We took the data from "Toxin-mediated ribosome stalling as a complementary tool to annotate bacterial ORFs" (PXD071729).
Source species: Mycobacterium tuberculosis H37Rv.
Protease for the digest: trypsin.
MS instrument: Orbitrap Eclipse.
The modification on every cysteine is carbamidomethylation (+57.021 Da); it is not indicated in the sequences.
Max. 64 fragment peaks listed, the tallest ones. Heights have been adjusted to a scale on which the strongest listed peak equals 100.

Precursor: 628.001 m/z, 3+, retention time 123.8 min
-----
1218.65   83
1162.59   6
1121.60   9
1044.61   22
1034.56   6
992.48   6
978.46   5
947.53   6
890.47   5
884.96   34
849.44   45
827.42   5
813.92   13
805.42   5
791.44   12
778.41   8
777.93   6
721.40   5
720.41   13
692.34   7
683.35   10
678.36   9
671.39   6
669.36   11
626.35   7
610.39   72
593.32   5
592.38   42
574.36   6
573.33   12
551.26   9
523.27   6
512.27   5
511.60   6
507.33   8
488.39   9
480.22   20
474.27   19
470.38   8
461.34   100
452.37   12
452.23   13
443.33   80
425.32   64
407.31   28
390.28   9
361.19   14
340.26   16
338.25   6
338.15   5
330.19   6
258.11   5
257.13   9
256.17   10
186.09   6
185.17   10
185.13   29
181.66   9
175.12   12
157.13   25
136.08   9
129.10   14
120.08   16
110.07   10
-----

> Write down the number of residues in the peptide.
Number of residues: 19.

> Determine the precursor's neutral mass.
A neutral mass of 1880.981 Da follows from (m/z − 1.00728) × 3.

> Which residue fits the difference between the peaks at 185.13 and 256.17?
Observed 71.04, residue mass 71.04, matched to alanine (A).

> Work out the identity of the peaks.
175.12 → y1+
361.19 → y3+
474.27 → y4+
720.41 → y6+
791.44 → y7+
947.53 → y9+
1034.56 → y10+
1121.60 → y11+
1218.65 → y12+
678.36 → y13++
813.92 → y16++
849.44 → y17++
884.96 → y18++
185.13 → b2+
256.17 → b3+
992.48 → b11+
1162.59 → b13+
669.36 → y13-H2O++
157.13 → a2+
338.15 → int. AEH
110.07 → immonium H
120.08 → immonium F

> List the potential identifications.
1) IAAAAEHPSSGVAFVLGER (0.99)

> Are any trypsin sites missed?
Zero.

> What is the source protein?
Probable conserved ATP-binding protein ABC transporter (Rv3041c, I6YF11), residues 66 to 84.

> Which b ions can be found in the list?
b2, b3, b11 and b13.

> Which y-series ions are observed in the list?
y1, y3, y4, y6, y7, y9, y10, y11, y12, y13, y16, y17 and y18.